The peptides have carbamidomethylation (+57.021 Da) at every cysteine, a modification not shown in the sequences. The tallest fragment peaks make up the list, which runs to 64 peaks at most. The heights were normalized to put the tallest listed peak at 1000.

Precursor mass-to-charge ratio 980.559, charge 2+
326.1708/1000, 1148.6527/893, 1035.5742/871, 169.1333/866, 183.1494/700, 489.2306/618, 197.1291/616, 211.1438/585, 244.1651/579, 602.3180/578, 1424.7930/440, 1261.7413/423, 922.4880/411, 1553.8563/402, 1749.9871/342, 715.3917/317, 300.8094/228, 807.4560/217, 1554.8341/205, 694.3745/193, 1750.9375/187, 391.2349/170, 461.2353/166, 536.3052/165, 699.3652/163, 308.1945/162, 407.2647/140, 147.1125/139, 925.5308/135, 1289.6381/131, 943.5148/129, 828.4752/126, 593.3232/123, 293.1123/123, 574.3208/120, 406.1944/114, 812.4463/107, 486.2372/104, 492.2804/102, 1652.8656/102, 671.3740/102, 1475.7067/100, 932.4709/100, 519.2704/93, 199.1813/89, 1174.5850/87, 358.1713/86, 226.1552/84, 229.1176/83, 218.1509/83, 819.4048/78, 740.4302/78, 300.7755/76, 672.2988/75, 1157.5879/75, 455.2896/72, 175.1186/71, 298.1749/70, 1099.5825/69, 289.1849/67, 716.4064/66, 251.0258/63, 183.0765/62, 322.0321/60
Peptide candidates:
- PLPVEYLIIDITTTFPK - confident
Formula: C95H150N18O26 | Calculated monoisotopic mass: 1959.0969 Da | Intensity explained: 77% | Organism: Rattus norvegicus | Measured neutral mass: 1959.103 Da
Assignments:
326.1708  internal PVE
1148.6527  y10+
1035.5742  y9+
169.1333  internal PV-CO
183.1494  a2+
489.2306  internal PVEY
197.1291  internal PV
211.1438  b2+
244.1651  y2+
602.3180  internal PVEYL
1424.7930  y12+
1261.7413  y11+
922.4880  y8+
1553.8563  y13+
1749.9871  y15+
807.4560  y7+
694.3745  y6+
391.2349  y3+
536.3052  b5+
699.3652  b6+
308.1945  b3+
407.2647  b4+
147.1125  y1+
925.5308  b8+
593.3232  y5+
293.1123  internal EY
406.1944  internal EYL
812.4463  b7+
492.2804  y4+
671.3740  a6+
226.1552  y2-H2O+
229.1176  internal VE

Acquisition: Sample source (organism): Rattus norvegicus. Recorded for this sample: strain: Sprague-Dawley; material: liver; treatment: disulfiram; dose: 100 mg/kg body weight; medium: standard diet; time: 12 weeks. Proteolysis was carried out with trypsin. Mass spectrometer: Q Exactive. Fragmentation method: HCD.